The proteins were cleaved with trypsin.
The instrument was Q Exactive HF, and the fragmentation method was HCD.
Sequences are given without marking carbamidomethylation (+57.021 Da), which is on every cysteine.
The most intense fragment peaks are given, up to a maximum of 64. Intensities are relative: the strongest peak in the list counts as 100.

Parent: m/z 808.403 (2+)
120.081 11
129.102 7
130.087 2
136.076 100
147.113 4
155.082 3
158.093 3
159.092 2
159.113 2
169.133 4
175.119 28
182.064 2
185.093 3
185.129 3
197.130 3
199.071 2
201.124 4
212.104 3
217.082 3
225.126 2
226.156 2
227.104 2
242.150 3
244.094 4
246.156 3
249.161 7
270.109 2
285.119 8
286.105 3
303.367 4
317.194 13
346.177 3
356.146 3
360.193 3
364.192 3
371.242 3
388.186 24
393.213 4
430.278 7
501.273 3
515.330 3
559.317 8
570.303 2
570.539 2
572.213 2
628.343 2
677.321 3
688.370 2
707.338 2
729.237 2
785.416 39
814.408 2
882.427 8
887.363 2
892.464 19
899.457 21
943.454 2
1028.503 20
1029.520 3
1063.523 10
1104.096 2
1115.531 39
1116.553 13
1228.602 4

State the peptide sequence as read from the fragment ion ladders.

Precursor at m/z 808.403 and 2+, hence neutral mass 1614.791 Da.

y-ion series, C-terminus onward, starting at 19.018 (water plus a proton):
y1 175.119: +156.101 = R
y2 246.156: +71.037 = A
y3 317.194: +71.038 = A
y4 430.278: +113.084 = L/I
y5 559.317: +129.039 = E
y6 688.370: +129.053 = E
y7 785.416: +97.046 = P
y8 899.457: +114.041 = N
y9 1028.503: +129.046 = E
y10 1115.531: +87.028 = S
y11 1228.602: +113.071 = L/I
Whole peptide (MH+) minus the last y ion: 387.20 = unidentified residues

Reading the b ions from the N-terminus, with a proton (1.007) as the start:
b 225.126: +224.119 = unidentified residues
b 388.186: +163.060 = Y
b 501.273: +113.087 = L/I

Combined: (224.119 Da)YLSENPEELAAR. These steps give only the mass of each gap. L = Leu or Ile.

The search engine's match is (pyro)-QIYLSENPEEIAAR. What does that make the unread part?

224.119: (pyro)-QI, 224.116 by calculation
Its calculated mass is 1614.789 Da, and the precursor gives 1614.791.

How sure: 99%
Annotation: imm(Y) = 136.076 | y1-NH3 = 158.093 | y1 = 175.119 | int IA = 185.129 | a2 = 197.130 | int SE-H2O = 199.071 | int LS = 201.124 | int NP = 212.104 | int SE = 217.082 | b2 = 225.126 | int PE = 227.104 | int EN = 244.094 | y2 = 246.156 | y3 = 317.194 | int PEE = 356.146 | a3 = 360.193 | b3 = 388.186 | y7++ = 393.213 | y4 = 430.278 | b4 = 501.273 | y5 = 559.317 | b5-H2O = 570.303 | y6 = 688.370 | y7 = 785.416 | y8-NH3 = 882.427 | y8 = 899.457 | y9 = 1028.503 | y10 = 1115.531 | y11 = 1228.602